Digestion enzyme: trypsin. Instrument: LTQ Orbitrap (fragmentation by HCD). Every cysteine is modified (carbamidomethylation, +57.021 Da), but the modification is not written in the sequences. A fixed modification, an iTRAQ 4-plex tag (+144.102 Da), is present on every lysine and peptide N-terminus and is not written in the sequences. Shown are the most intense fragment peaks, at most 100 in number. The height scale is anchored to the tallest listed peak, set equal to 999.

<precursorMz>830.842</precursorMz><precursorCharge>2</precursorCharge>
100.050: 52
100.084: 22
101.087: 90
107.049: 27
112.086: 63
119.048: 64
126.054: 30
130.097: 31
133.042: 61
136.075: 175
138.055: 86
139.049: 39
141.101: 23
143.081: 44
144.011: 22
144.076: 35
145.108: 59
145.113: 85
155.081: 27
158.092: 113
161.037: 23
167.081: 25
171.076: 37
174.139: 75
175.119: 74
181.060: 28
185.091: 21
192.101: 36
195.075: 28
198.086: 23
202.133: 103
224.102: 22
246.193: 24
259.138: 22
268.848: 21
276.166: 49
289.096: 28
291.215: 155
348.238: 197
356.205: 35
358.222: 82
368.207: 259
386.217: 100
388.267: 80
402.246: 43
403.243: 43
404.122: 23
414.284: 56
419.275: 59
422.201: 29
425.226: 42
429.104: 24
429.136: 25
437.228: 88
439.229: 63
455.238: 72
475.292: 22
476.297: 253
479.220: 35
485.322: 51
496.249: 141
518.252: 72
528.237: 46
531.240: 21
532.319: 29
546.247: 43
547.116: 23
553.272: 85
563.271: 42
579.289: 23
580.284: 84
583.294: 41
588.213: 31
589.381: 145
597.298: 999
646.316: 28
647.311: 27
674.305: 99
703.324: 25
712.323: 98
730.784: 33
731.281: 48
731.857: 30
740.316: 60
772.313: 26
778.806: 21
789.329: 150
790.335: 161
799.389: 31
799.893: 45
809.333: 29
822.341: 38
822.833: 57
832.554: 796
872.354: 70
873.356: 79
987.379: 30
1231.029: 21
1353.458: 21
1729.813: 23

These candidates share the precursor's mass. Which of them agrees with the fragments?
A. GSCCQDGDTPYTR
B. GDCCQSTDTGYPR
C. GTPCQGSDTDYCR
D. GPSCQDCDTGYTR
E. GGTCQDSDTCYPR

Candidate D. Matched b and y ions: 4 for A, 2 for B, 2 for C, 13 for D and 2 for E.

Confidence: 99%
Annotated peaks: 112.086 [immonium R-NH3], 133.042 [immonium C(cam)], 136.075 [immonium Y], 145.108 [intact tag], 158.092 [y1-NH3], 167.081 [internal-PS-H2O], 175.119 [y1], 185.091 [internal-PS], 202.133 [b1], 259.138 [y2-NH3], 276.166 [y2], 289.096 [internal-CQ], 358.222 [a3], 368.207 [b3-H2O], 386.217 [b3], 404.122 [internal-CQD], 422.201 [y3-NH3], 439.229 [y3], 479.220 [y4-NH3], 496.249 [y4], 518.252 [a4], 528.237 [b4-H2O], 546.247 [b4], 579.289 [y5-H2O], 597.298 [y5], 674.305 [b5], 712.323 [y6], 789.329 [b6], 872.354 [y7], 987.379 [y8]